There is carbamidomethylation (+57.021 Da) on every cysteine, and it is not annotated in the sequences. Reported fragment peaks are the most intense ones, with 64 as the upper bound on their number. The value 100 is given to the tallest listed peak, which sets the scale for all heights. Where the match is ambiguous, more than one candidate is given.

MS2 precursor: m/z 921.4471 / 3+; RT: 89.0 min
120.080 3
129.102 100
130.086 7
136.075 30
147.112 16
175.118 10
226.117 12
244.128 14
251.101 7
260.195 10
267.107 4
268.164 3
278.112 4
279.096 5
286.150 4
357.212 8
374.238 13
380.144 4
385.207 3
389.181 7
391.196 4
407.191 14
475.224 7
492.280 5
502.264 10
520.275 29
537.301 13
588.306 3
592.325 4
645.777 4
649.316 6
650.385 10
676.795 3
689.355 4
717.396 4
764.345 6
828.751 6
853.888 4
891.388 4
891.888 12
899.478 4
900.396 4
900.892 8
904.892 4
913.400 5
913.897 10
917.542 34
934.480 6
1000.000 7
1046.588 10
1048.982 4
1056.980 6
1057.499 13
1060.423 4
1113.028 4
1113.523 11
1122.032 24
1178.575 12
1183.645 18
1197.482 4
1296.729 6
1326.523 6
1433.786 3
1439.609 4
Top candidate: YDKIEDMAMMTHLHEPAVLYNLK
Match probability: 99%
PTMs: none
Molecular formula: C123H192N30O36S3
Error: -3.0 ppm
Share of listed intensity explained: 77%
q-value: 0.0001
Neutral mass: 2761.319 Da
Peak identities: 147.11 [y1], 260.20 [y2], 374.24 [y3], 537.30 [y4], 650.39 [y5], 917.54 [y8], 1046.59 [y9], 1183.65 [y10], 592.33 [y10++], 1296.73 [y11], 1433.79 [y12], 717.40 [y12++], 934.48 [y16++], 1000.00 [y17++], 1122.03 [y19++], 1178.58 [y20++], 828.75 [y21+++], 279.10 [b2], 407.19 [b3], 520.28 [b4], 649.32 [b5], 764.35 [b6], 1056.98 [b18++], 1113.52 [b19++], 129.10 [y1-H2O], 130.09 [y1-NH3], 357.21 [y3-NH3], 1113.03 [y19-H2O++], 389.18 [b3-H2O], 502.26 [b4-H2O], 251.10 [a2], 492.28 [a4], 244.13 [internal DK], 267.11 [internal HE], 268.16 [internal PAV], 278.11 [internal YN], 391.20 [internal LYN], 136.08 [imm Y]

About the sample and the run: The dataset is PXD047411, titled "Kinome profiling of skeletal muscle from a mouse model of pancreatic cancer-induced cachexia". The specimen is from Mus musculus. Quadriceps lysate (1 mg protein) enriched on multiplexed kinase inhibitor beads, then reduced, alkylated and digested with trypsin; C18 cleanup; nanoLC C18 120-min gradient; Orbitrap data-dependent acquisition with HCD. Conditions of this sample: strain: C57BL/6J; material: quadriceps muscle; extract: multiplexed kinase inhibitor bead enrichment. The peptides result from digestion with trypsin. Fragmentation by HCD; spectra measured on Q Exactive HF.